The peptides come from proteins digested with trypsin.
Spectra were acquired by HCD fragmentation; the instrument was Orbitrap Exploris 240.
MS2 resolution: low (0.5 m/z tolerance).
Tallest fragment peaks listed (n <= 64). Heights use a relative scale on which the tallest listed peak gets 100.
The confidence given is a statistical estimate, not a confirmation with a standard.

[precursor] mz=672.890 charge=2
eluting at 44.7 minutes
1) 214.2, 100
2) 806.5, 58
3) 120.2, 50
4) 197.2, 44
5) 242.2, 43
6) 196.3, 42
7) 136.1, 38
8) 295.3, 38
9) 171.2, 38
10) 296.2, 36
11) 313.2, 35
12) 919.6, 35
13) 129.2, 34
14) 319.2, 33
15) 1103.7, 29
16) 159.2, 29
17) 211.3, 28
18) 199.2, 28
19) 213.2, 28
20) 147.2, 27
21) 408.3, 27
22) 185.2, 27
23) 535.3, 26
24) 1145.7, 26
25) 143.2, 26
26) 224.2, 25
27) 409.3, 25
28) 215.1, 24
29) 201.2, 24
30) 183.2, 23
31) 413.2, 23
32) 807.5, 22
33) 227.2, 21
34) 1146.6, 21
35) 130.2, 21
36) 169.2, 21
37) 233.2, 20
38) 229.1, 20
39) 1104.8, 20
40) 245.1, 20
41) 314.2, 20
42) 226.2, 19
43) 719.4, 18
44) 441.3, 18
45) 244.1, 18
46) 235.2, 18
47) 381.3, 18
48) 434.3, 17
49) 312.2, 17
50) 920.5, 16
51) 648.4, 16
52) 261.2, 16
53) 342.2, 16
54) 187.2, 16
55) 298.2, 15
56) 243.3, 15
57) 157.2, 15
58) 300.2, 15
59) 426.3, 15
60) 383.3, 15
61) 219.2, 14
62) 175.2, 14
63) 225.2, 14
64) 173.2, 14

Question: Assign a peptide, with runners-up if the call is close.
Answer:
  QIALISALTDTAK: secure, 99%

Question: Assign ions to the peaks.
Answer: y1-H2O+ (129.2); y1+ (147.2); y2-NH3+ (201.2); a2+ (214.2); b2-H2O+ (224.2); b2+ (242.2); b3-H2O+ (295.3); b3+ (313.2); y3+ (319.2); b4-H2O+ (408.3); b4+ (426.3); y4+ (434.3); y5+ (535.3); y6+ (648.4); y7+ (719.4); y8+ (806.5); y8+ isotope (807.5); y9+ (919.6); y9+ isotope (920.5); y11+ (1103.7); y11+ isotope (1104.8)

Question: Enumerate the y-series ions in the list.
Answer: y1, y3, y4, y5, y6, y7, y8, y9 and y11.

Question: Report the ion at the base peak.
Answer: Identity of m/z 214.2: a2+ - the first 2 residues (QI), charge 1+, minus CO.